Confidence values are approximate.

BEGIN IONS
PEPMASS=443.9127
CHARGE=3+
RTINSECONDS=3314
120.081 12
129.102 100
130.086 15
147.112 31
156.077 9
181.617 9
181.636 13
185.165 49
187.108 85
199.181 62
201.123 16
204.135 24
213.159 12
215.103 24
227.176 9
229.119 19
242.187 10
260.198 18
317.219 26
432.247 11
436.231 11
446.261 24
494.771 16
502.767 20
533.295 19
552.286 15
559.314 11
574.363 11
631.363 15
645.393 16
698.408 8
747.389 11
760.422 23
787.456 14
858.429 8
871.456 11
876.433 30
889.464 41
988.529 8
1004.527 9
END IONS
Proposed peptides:
- LLDVEDAKGELK - confident, 99%
Elemental formula: C58H100N14O21 | Calculated mass: 1328.7187 Da | Backbone bonds with an ion: 9 of 11 | Order not shown by the fragments: G9-E10
Ion assignments:
129.102: y1-H2O
130.086: y1-NH3
147.112: y1
199.181: a2
227.176: b2
242.187: y2-H2O
260.198: y2
436.231: y8-H2O++
446.261: y4
494.771: y9++
552.286: y10++
574.363: y5
645.393: y6
760.422: y7
871.456: y8-H2O
889.464: y8
988.529: y9

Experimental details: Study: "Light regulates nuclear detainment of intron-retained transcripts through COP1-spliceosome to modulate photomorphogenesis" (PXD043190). The sample was taken from Arabidopsis thaliana. The sample: genotype: DCS3 overexpression (HA tag); treatment: immunoprecipitation bait DCS3 (HA tag). Proteolysis: trypsin. Acquisition: HCD on Orbitrap Fusion.